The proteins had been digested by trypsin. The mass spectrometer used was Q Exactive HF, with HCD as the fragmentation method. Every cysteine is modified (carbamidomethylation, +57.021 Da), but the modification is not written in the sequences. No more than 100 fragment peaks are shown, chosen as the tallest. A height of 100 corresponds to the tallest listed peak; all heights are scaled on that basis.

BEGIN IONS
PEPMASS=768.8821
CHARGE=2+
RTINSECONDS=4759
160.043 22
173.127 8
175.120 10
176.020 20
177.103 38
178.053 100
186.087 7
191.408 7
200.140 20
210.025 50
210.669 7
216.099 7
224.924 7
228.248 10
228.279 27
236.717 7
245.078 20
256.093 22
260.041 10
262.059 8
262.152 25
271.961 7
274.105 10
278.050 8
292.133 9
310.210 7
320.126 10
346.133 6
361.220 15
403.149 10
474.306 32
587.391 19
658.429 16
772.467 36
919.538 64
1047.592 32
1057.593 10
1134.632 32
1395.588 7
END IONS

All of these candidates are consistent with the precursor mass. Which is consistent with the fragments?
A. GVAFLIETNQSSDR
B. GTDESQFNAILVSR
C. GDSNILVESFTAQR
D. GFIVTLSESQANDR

It is B, GTDESQFNAILVSR. The matched b and y ions number 1 for A, 12 for B, 1 for C and 1 for D.

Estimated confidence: good, 90%
Identified fragments: y8 (919.538), y7 (772.467), y10 (1134.632), y4 (474.306), y9 (1047.592), y2 (262.152), b3-H2O (256.093), int DE (245.078), y5 (587.391), y6 (658.429), y3 (361.220), y1 (175.120), b3 (274.105), b4 (403.149), int NA (186.087), int SQ (216.099)